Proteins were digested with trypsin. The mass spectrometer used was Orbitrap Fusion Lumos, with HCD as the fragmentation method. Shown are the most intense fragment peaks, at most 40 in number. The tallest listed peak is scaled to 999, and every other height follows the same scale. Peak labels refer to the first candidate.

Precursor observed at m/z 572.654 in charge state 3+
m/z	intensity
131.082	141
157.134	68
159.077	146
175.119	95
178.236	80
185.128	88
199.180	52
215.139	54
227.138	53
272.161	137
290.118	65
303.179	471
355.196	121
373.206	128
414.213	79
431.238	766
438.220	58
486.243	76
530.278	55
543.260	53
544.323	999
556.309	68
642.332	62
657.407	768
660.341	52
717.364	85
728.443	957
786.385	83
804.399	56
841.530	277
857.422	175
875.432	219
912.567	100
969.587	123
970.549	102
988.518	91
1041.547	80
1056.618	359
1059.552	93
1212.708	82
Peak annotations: y1 at 175.119; y3 at 303.179; y4 at 431.238; y5 at 544.323; y6 at 657.407; y7 at 728.443; y8 at 841.530; y9 at 912.567; y10 at 969.587; y11 at 1056.618; y13 at 1212.708; b2 at 159.077; b3 at 272.161; b4 at 373.206; b7 at 660.341; b9 at 804.399; b10 at 875.432; b11 at 988.518; b12 at 1059.552; y4-NH3 at 414.213; b4-H2O at 355.196; b5-H2O at 486.243; b6-H2O at 543.260; b7-H2O at 642.332; b9-H2O at 786.385; b10-H2O at 857.422; b12-H2O at 1041.547; a2 at 131.082; internal AL-CO at 157.134; internal AL at 185.128; internal LT at 215.139; internal TMG at 290.118
Sequence: SALTMGVSGALALLQGAR
Estimated probability: 0.99
Mods: none | Calculated mass: 1714.9400 Da | Bond coverage: 14 of 17 | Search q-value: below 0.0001 | Order not shown by the fragments: S1-A2, G6-V7, G16-A17